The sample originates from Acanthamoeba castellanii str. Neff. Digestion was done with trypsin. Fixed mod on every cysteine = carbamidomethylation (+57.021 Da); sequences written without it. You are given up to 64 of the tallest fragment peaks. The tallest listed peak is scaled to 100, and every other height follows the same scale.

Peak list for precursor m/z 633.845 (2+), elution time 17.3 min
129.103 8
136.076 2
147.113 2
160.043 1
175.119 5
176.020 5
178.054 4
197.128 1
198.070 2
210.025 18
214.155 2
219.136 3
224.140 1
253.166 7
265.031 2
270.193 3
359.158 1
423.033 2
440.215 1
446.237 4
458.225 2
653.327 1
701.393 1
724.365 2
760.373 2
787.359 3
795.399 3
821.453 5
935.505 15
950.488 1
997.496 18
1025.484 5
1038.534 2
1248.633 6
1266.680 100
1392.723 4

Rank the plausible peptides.
LRPLPEDEAAR, probability 0.99

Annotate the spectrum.
m/z 175.119: y(1)
m/z 253.166: b(2)-17
m/z 270.193: b(2)
m/z 446.237: y(4)
m/z 787.359: y(7)
m/z 821.453: b(7)
m/z 950.488: b(8)
m/z 997.496: y(9)
m/z 1266.680: precursor

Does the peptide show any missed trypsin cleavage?
Missed cleavages: none.

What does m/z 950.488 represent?
At m/z 950.488 the ion is b(8), which denotes the first 8 residues (LRPLPEDE), charge 1+.